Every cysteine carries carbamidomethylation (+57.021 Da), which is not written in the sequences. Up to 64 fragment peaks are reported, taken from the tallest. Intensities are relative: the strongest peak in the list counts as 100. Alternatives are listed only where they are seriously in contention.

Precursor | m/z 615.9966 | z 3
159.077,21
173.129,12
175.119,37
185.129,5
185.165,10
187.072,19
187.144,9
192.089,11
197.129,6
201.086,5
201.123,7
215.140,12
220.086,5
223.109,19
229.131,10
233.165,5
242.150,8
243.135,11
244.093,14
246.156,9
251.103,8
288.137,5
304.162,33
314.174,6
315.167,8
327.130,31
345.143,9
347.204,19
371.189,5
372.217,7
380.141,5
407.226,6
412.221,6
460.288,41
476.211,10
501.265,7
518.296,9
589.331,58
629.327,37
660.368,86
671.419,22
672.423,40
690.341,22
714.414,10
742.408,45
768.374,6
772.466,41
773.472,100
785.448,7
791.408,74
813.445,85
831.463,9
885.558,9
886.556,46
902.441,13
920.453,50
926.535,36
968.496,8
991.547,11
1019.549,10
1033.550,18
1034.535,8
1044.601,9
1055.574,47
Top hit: K[Methyl]TQEQLALEMAELTAR (fair) / KTQE[Methyl]QLALEMAELTAR (speculative)
These differ only in where the modification sits.
Protein match: Moesin (MSN, P26038); Species: Homo sapiens; Observed mass: 1844.968 Da
Interpreted peaks for the first candidate: y1 175.119; internal LA 185.129; internal LT-CO 187.144; internal LT-H2O 197.129; internal AE 201.086; internal LT 215.140; y2-NH3 229.131; internal QL 242.150; internal LE 243.135; y2 246.156; internal ALE 314.174; b5(2+) 315.167; y3 347.204; b7(2+) 407.226; y4 460.288; b4 501.265; y5 589.331; b5 629.327; y6 660.368; a6 714.414; b6 742.408; a7 785.448; y7 791.408; b7 813.445; y8-H2O 902.441; y8 920.453; b8 926.535; b9 1055.574

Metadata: This sample is of Homo sapiens origin. Sample details: material: kidney allograft glomeruli (laser-microdissected, FFPE). Digestion: trypsin. The instrument in this experiment was Q Exactive.